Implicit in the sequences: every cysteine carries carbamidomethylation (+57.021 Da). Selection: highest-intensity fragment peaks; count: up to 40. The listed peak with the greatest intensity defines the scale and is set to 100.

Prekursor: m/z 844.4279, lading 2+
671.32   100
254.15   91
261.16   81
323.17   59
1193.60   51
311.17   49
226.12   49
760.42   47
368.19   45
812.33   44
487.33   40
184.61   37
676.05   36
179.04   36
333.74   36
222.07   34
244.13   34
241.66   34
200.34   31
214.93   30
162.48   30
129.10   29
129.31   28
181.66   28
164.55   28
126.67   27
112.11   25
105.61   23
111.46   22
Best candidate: [+26.0157]-LNGGQTTTEGTDLINK
Assignment confidence: about even
Measured neutral mass: 1686.841 Da
Ions assigned:
671.32   100 "unassigned"
254.15   91 "b2"
261.16   81 "y2"
323.17   59 "unassigned"
1193.60   51 "unassigned"
311.17   49 "b3"
226.12   49 "unassigned"
760.42   47 "y7"
368.19   45 "b4"
812.33   44 "unassigned"
487.33   40 "y4"
184.61   37 "unassigned"
676.05   36 "unassigned"
179.04   36 "unassigned"
333.74   36 "unassigned"
222.07   34 "unassigned"
244.13   34 "y2-NH3"
241.66   34 "unassigned"
200.34   31 "unassigned"
214.93   30 "unassigned"
162.48   30 "unassigned"
129.10   29 "y1-H2O"
129.31   28 "unassigned"
181.66   28 "unassigned"
164.55   28 "unassigned"
126.67   27 "unassigned"
112.11   25 "a1"
105.61   23 "unassigned"
111.46   22 "unassigned"

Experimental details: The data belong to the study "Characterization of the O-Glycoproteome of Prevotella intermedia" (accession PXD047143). Species sampled: Prevotella intermedia ATCC 25611 = DSM 20706. Experimental condition: strain: ATCC 25611. Enzymatic digestion was performed using trypsin. Mass spectrometer used: Orbitrap Fusion Lumos.